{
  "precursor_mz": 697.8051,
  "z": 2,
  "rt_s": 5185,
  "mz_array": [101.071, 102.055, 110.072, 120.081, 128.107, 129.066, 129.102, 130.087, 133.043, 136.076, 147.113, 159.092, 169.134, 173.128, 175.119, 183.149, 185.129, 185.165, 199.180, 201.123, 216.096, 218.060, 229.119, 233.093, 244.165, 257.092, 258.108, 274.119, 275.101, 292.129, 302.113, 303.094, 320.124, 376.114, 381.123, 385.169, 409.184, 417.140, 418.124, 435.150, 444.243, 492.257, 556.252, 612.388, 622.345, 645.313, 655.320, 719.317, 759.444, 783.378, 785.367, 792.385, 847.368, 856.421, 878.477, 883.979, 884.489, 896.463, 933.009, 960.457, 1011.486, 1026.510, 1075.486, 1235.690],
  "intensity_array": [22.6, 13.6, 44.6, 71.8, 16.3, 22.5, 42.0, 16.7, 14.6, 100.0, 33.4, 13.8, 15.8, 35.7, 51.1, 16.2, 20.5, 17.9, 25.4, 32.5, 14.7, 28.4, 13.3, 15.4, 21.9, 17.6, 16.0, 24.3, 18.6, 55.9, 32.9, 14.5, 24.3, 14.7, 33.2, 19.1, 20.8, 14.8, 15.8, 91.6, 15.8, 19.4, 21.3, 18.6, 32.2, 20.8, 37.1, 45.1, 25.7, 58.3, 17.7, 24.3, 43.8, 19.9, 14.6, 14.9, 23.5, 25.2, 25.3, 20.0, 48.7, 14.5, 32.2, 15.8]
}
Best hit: (+42.01)-NYDIQYFSM(+15.99)R
Confidence: 0.30
Alternative assignments: another sequence or form (prob. 0.70)
Precursor neutral mass: 1393.596 Da
What each peak is: Imm-Y (136.076); b3 (435.150); Imm-F (120.081); y6-CH4SO (783.378); a2 (292.129); y1 (175.119); y8-CH4SO (1011.486); y5 (719.317); y6 (847.368); y5-CH4SO (655.320); b2-H2O (302.113); y8 (1075.486); y7-CH4SO (896.463); b2 (320.124); Imm-Q (101.071); a1 (129.066); y4 (556.252); y3 (409.184); y7 (960.457); y4-CH4SO (492.257); b3-NH3 (418.124); b3-H2O (417.140); b2-NH3 (303.094)

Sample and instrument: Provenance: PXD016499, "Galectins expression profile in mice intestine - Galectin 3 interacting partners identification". Sample organism: Mus musculus. The sample: strain: C57BL/6; material: jejunum enterocytes. Cleavage enzyme: trypsin. Fragmentation was carried out by HCD.